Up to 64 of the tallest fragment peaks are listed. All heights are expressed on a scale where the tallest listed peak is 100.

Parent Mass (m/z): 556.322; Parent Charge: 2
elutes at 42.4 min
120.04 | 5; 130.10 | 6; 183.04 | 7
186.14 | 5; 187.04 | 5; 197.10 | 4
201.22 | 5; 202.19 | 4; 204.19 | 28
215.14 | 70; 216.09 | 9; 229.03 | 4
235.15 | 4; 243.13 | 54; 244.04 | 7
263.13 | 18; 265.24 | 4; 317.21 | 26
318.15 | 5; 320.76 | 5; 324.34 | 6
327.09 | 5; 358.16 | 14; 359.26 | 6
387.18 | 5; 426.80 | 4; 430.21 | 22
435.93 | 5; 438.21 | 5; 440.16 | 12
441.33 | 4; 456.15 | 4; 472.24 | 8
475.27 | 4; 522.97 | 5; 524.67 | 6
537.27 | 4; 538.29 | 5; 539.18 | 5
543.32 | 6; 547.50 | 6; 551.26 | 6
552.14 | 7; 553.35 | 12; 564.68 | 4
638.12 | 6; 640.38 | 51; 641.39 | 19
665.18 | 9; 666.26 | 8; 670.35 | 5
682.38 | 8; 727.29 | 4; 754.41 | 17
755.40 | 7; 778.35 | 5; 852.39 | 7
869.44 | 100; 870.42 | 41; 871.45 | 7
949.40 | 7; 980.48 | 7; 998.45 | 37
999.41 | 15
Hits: {"LEDNPIILGK": "99%"}
Modifications: none; Molecular formula: C50H86N12O16; Taxon: Sus scrofa; Stretches of unproven order: G9-K10
Fragment annotation: 130.10: y1-NH3; 186.14: y2-H2O; 204.19: y2; 215.14: a2; 243.13: b2; 317.21: y3; 320.76: y6++; 358.16: b3; 430.21: y4; 472.24: b4; 543.32: y5; 551.26: b5-H2O; 552.14: b5-NH3; 640.38: y6; 641.39: y6 isotope; 682.38: b6; 754.41: y7; 755.40: y7 isotope; 778.35: b7-NH3; 852.39: y8-NH3; 869.44: y8; 870.42: y8 isotope; 980.48: y9-H2O; 998.45: y9; 999.41: y9 isotope

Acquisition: The biological material was derived from Sus scrofa domesticus. Conditions of this sample: material: articular cartilage explant; medium: SILAC DMEM with 10% dialyzed FBS, heavy arginine and lysine. The protein sample was treated with trypsin for digestion. Fragmentation was carried out by HCD, with Orbitrap Fusion Lumos as the instrument. Low-resolution MS/MS; allow 0.5 m/z on fragment masses.